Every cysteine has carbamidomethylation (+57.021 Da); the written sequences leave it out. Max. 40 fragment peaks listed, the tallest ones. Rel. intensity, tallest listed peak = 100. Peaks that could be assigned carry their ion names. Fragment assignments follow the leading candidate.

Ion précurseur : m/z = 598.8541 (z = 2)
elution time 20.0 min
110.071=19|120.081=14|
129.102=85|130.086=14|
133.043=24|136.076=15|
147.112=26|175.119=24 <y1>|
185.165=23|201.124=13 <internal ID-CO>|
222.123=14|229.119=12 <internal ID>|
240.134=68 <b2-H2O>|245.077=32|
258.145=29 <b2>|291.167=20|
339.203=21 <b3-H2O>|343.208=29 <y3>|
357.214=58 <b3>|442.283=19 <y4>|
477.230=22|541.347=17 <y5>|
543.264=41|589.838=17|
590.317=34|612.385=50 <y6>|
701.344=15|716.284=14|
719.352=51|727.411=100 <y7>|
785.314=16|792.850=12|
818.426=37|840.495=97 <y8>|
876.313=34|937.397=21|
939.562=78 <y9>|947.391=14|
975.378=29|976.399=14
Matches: {"EKVIDAVVPAR": 0.99}
Modified residues: none
Precursor error: +1.0 ppm
Share of listed intensity explained: 48%
Backbone bonds with an ion: 8 of 10
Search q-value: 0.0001
From protein: S-adenosylmethionine synthase (mat1a, A0A8D3DH34)
Species: Scophthalmus maximus
Measured neutral mass: 1195.694 Da

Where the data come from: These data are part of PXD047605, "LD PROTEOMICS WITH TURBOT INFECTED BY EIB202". Taxonomy: Scophthalmus maximus. The sample: material: liver lipid droplets; time: 48 hours post-injection; treatment: PBS injection (control). The proteins had been digested by trypsin. Peptides were fragmented with HCD and the spectra were recorded on Q Exactive HF.